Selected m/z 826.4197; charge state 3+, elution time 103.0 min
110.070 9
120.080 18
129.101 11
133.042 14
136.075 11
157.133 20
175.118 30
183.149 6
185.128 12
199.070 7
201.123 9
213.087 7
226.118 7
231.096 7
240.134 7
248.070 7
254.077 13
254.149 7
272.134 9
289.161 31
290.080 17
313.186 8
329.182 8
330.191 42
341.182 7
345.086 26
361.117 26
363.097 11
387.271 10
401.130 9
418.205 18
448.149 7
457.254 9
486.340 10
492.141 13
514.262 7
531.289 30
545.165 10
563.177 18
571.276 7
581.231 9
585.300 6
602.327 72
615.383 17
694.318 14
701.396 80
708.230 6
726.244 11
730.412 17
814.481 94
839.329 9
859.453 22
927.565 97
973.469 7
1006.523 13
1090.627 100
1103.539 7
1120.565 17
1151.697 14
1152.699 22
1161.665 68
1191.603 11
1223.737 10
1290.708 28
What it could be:
* ALSTPSGVTEITEANFEDEVIVR | 99%
Theoretical neutral mass: 2476.2333 Da | Mass error: +1.6 ppm | Intensity explained: 16% | Backbone bonds with an ion: 11 of 22 | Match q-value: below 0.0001 | Species: Mycobacterium tuberculosis | Measured neutral mass: 2476.237 Da | Residues whose order the peaks leave open: A1-L2, T4-E13, I21-V22
Assigned peaks: 120.080 F immonium, 157.133 a2+, 175.118 y1+, 185.128 b2+, 254.149 b3-H2O+, 387.271 y3+, 486.340 y4+, 615.383 y5+, 730.412 y6+, 859.453 y7+, 1006.523 y8+, 1103.539 y20++, 1120.565 y9+, 1191.603 y10+
Another precursor seems to contribute: DSC[Carbamidomethyl]EAYLLVALENR, 2+, precursor 826.90. Ions: 289.161 y2+, 363.097 b3+, 418.205 y3+, 492.141 b4+, 531.289 y4+, 563.177 b5+, 602.327 y5+, 701.396 y6+, 726.244 b6+, 814.481 y7+, 839.329 b7+, 927.565 y8+, 1090.627 y9+, 1161.665 y10+, 1290.708 y11+

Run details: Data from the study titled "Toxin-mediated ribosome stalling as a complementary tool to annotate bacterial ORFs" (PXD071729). The sample analysed here came from Mycobacterium tuberculosis H37Rv. Protease used: trypsin. Measured on Orbitrap Eclipse.